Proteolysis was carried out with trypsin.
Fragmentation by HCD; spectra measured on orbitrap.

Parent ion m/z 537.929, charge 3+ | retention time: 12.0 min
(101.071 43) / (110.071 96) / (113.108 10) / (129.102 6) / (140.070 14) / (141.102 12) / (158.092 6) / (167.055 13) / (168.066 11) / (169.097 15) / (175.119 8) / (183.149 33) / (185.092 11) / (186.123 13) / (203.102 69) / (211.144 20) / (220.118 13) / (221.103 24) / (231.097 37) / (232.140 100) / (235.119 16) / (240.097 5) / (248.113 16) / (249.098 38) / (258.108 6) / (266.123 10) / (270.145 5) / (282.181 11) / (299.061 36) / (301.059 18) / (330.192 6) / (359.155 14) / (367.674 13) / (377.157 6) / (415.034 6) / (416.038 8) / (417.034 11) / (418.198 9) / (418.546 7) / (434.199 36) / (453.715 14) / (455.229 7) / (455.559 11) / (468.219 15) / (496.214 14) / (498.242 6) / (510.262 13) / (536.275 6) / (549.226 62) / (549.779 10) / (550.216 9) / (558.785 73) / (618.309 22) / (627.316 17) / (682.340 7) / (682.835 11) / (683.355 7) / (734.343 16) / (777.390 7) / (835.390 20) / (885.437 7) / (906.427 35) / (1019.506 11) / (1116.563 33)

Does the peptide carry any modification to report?
Yes, it carries carbamidomethylation on K9.

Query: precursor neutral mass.
Multiplying (m/z − 1.00728) by 3 gives a neutral mass of 1610.765 Da.

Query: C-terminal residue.
Residue: arginine (R).

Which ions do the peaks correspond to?
175.119 (y1); 232.140 (y2); 434.199 (y4); 549.226 (y5); 734.343 (y6); 367.674 (y6^2+); 835.390 (y7); 418.198 (y7^2+); 906.427 (y8); 453.715 (y8^2+); 1019.506 (y9); 510.262 (y9^2+); 1116.563 (y10); 558.785 (y10^2+); 627.316 (y11^2+); 418.546 (y11^3+); 231.097 (b2); 359.155 (b3); 496.214 (b4); 777.390 (b7); 158.092 (y1-NH3); 549.779 (y10-H2O^2+); 618.309 (y11-H2O^2+); 682.340 (y12-H2O^2+); 682.835 (y12-NH3^2+); 240.097 (b4-NH3^2+); 203.102 (a2); 468.219 (a4); 183.149 (int(PL-CO)); 211.144 (int(PL)); 235.119 (int(HP)); 258.108 (int(EQ)); 266.123 (int(QH)); 282.181 (int(PLA)); 101.071 (immonium Q); 110.071 (immonium H)

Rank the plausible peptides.
TEQHPLATK[Carbamidomethyl]DSDGR [0.90]